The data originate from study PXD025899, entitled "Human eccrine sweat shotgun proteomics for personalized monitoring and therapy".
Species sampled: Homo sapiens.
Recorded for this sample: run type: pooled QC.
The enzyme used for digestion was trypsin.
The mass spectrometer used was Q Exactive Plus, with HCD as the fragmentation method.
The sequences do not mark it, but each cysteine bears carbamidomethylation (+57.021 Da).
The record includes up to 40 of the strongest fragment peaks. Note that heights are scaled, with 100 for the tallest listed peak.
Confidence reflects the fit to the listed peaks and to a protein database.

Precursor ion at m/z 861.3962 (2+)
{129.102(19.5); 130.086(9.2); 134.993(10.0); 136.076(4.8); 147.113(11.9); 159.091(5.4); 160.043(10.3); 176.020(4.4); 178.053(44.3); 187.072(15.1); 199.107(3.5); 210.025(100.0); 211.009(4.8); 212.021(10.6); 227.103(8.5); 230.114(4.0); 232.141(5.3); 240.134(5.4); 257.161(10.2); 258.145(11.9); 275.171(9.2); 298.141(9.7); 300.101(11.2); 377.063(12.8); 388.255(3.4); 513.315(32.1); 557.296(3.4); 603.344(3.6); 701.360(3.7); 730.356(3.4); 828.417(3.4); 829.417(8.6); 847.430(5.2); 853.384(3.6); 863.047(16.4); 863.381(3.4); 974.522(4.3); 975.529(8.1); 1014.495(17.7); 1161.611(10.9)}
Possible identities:
- EGMEDWKQDSQLQK (0.90)
Elemental formula: C72H112N20O27S
Explained intensity: 25%
Bond coverage: 6 of 13
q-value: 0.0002
Source protein: Zinc-alpha-2-glycoprotein (AZGP1, P25311)
Protein positions: 78-91
Order not shown by the fragments: E1-G2, M3-W6, K7-D9, S10-Q11
What each peak is: 147.113 y(1) +K, 275.171 y(2) +Q, 388.255 y(3) +L, 603.344 y(5) +SQ, 974.522 y(8) +KQD, 187.072 b(2) +EG, 129.102 y(1)-H2O, 130.086 y(1)-NH3, 257.161 y(2)-H2O, 258.145 y(2)-NH3, 828.417 y(7)-H2O, 300.101 b(3)-H2O, 159.091 W immonium